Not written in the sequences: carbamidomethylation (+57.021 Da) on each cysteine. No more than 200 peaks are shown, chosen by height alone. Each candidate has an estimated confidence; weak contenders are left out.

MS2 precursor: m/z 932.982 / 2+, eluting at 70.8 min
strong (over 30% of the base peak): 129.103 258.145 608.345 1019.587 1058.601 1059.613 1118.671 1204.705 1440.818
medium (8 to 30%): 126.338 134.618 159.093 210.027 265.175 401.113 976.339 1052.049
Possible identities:
1. SGLEECAVALNLFLSNK	90%
Mods: only the fixed ones | Formula: C81H133N21O27S | Intensity explained: 41% | Protein's organism: Homo sapiens | Stretches of unproven order: S1-L3, E4-A7, A9-L12, F13-K17
Peaks accounted for:
y1-H2O	129.103
b3	258.145
y5	608.345
y9	1019.587
y10	1118.671

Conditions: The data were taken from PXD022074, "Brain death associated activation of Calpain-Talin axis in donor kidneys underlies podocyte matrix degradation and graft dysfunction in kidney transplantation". Species: Homo sapiens. Sample conditions: run type: fraction series; material: kidney cortex biopsy, pooled; fraction: gel slice 11. Digested with trypsin. Mass spectrometer used: Q Exactive HF.